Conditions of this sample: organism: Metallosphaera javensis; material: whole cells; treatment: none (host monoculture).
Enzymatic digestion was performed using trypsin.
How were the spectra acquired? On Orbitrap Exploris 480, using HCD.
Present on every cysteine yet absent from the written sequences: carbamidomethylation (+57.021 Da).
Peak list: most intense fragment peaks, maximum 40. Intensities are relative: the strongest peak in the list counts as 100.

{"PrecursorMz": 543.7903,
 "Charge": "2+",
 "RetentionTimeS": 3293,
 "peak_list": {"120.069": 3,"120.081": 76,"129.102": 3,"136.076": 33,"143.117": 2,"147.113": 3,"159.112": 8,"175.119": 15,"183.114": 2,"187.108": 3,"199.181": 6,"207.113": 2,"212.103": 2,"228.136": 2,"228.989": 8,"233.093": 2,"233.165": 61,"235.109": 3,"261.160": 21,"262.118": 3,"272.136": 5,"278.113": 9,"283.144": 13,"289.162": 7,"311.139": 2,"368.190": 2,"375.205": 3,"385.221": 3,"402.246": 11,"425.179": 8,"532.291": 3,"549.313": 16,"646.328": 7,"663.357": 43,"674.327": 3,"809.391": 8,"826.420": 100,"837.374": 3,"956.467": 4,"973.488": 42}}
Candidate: IFYNFLNR (0.99)
Modified residues: none; Formula: C53H75N13O12; Calculated monoisotopic mass: 1085.5658 Da; Error: +0.2 ppm; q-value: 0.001; Residues whose order the peaks leave open: none
Assignments: 826.420 y6+, 120.081 imm(F), 233.165 a2+, 663.357 y5+, 973.488 y7+, 136.076 imm(Y), 261.160 b2+, 549.313 y4+, 175.119 y1+, 283.144 internal-FY-CO, 402.246 y3+, 278.113 internal-YN, 425.179 internal-FYN, 809.391 y6-NH3+, 289.162 y2+, 646.328 y5-NH3+, 272.136 y2-NH3+, 956.467 y7-NH3+, 375.205 internal-NFL, 532.291 y4-NH3+, 262.118 internal-NF, 385.221 y3-NH3+, 311.139 internal-FY, 228.136 internal-LN